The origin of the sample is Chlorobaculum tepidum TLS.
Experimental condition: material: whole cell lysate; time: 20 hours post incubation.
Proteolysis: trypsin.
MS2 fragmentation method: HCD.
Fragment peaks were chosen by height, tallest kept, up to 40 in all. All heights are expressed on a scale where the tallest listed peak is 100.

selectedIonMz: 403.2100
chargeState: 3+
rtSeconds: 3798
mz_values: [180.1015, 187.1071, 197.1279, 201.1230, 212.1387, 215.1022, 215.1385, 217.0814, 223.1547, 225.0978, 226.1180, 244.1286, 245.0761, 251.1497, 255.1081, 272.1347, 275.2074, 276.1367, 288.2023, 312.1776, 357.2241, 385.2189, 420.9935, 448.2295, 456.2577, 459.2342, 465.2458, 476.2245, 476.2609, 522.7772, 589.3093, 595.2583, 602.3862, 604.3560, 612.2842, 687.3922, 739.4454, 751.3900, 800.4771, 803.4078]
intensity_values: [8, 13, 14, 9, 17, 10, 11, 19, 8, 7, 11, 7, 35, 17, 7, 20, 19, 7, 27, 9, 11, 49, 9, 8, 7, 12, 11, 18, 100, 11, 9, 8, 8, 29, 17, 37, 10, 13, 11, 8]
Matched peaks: 476.2609 y4 | 604.3560 y5 +K | 751.3900 y6 +M(ox) | 215.1022 b2 +VD | 459.2342 y4-NH3 | 687.3922 y6-CH4SO | 800.4771 y7-CH4SO | 187.1071 a2
Plausible peptides:
1. VDEIM(ox)KPGFR (fairly confident)
Modified residues: oxidation on M5; Chemical formula: C53H86N14O16S; Monoisotopic mass: 1206.6067 Da; Precursor mass error: +1.2 ppm; Cleavages seen: 4 of 9; Protein match: UDP-N-acetylmuramoylalanine--D-glutamate ligase (murD, Q8KGD2); Residues: 283-292; Order taken from the database: V1-D2, E3-I4, P7-R10